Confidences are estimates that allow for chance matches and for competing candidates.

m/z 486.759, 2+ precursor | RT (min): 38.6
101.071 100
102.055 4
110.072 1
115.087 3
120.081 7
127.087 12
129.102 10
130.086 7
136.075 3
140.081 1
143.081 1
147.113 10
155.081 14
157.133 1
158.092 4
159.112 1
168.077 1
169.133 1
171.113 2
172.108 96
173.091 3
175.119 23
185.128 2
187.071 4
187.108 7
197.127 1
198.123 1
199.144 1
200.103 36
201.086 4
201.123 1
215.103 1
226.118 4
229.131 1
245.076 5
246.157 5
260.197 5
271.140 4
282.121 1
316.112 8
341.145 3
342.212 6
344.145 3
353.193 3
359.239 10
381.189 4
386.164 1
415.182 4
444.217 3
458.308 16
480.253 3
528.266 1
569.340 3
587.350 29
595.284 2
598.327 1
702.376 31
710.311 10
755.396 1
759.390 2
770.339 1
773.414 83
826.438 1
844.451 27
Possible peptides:
1. (cam)-AAADEVLAR, probability 85%
Modifications: carbamidomethylation on the N-terminus
Elemental formula: C40H69N13O15
Theoretical neutral mass: 971.5036 Da
Bonds covered: 8 of 8
Protein: Uncharacterized protein (D9Q98_001600, A0A9D4TUM8)
Location: 143-151
Organism: Chlorella vulgaris
Measured neutral mass: 971.503 Da
Order not shown by the fragments: none
Labelled peaks: 101.071 is a1, 102.055 is immonium E, 115.087 is int AA-CO, 143.081 is int AA, 157.133 is int LA-CO, 158.092 is y1-NH3, 172.108 is a2, 175.119 is y1, 185.128 is int LA, 187.071 is int AD, 200.103 is b2, 229.131 is y2-NH3, 245.076 is int DE, 246.157 is y2, 271.140 is b3, 316.112 is int ADE, 342.212 is y3-NH3, 344.145 is int DEV, 359.239 is y3, 386.164 is b4, 415.182 is int ADEV, 458.308 is y4, 569.340 is y5-H2O, 587.350 is y5, 702.376 is y6, 773.414 is y7, 826.438 is y8-H2O, 844.451 is y8

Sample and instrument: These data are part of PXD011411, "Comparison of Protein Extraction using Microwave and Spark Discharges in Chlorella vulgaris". The material is from Chlorella vulgaris. Experimental condition: material: whole cells; treatment: spark discharge; extract: pellet; time: directly processed. Proteolysis: trypsin. Mass spectrometer: Q Exactive. Fragmentation method: HCD.